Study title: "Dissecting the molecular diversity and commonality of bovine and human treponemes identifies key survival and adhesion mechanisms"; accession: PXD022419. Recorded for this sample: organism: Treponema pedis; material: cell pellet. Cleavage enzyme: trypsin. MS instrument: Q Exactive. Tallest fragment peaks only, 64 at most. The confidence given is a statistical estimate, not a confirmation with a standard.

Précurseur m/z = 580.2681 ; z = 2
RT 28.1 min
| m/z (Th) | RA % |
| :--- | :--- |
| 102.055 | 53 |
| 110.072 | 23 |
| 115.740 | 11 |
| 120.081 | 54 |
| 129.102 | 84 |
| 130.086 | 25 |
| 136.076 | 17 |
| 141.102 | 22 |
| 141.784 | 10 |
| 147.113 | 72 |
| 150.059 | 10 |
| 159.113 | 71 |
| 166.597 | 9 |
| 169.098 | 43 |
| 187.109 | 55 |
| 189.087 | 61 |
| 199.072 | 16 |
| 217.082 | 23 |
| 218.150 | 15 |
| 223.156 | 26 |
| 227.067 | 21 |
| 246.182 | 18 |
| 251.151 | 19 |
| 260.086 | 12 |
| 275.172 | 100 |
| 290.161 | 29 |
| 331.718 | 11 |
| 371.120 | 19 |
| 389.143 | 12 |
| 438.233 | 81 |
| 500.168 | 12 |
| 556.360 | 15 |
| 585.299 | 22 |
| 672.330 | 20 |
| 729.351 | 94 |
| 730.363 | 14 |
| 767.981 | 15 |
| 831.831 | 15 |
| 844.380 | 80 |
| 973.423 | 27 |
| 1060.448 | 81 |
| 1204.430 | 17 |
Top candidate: VSEDGSFYGAK, 0.99
Bond coverage: 10 of 10; From protein: Lipoprotein (TPE_0350, S6A2P1); Position in protein: 88-98; Order not fixed by the main ion series: none
Interpreted peaks: 147.113 y1+ | 218.150 y2+ | 275.172 y3+ | 438.233 y4+ | 585.299 y5+ | 672.330 y6+ | 729.351 y7+ | 844.380 y8+ | 973.423 y9+ | 1060.448 y10+ | 187.109 b2+ | 129.102 y1-H2O+ | 130.086 y1-NH3+ | 169.098 b2-H2O+ | 159.113 a2+ | 189.087 int(SE-CO) | 199.072 int(SE-H2O) | 217.082 int(SE) | 260.086 int(DGS) | 102.055 imm(E) | 120.081 imm(F) | 136.076 imm(Y)